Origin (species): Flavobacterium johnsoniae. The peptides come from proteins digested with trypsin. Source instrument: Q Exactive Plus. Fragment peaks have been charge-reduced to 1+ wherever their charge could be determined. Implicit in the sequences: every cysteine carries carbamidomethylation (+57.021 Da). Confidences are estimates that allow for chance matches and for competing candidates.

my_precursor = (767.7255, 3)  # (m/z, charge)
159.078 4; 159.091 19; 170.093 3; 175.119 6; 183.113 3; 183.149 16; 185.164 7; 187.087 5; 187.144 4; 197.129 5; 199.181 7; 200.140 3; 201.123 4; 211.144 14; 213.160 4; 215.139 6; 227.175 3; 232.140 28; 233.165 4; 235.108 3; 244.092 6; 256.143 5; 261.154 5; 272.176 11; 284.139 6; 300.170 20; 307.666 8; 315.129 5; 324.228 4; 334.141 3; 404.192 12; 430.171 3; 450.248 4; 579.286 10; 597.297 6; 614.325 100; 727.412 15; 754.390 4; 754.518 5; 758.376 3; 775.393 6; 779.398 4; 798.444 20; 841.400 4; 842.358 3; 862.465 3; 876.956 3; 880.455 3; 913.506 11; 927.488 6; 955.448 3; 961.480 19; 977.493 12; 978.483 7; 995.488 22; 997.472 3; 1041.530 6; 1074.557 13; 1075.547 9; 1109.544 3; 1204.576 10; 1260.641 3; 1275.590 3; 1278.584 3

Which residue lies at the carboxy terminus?
Arginine [R].

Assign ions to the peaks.
614.325 y6, 232.140 y2, 798.444 y8, 300.170 b2, 159.091 imm W, 961.480 b8, 183.149 LP-CO internal, 727.412 y7, 211.144 LP internal, 1074.557 b9, 404.192 y4, 272.176 a2, 307.666 y6++, 927.488 y9, 175.119 y1, 1041.530 y10, 244.092 NE internal, 597.297 y6-NH3, 315.129 NEA internal, 201.123 SI internal, 324.228 LPL internal, 159.078 AS internal, 430.171 WNE internal, 1260.641 b10, 183.113 SI-H2O internal, 862.465 y16++

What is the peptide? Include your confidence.
LWYDKPASIWNEALPLGN[Deamidated]GR
Posterior probability: 98%

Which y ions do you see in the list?
y1, y2, y4, y6, y7, y8, y9, y10 and y16.

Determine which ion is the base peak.
The peak at m/z 614.325 is assigned to y6, which represents the last 6 residues (PLGNGR), charge 1+.

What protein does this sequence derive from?
Candidate alpha-L-fucosidase Glycoside hydrolase family 95 (Fjoh_4083, A5FCI4), residues 27 to 46.

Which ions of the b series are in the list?
b2, b8, b9 and b10.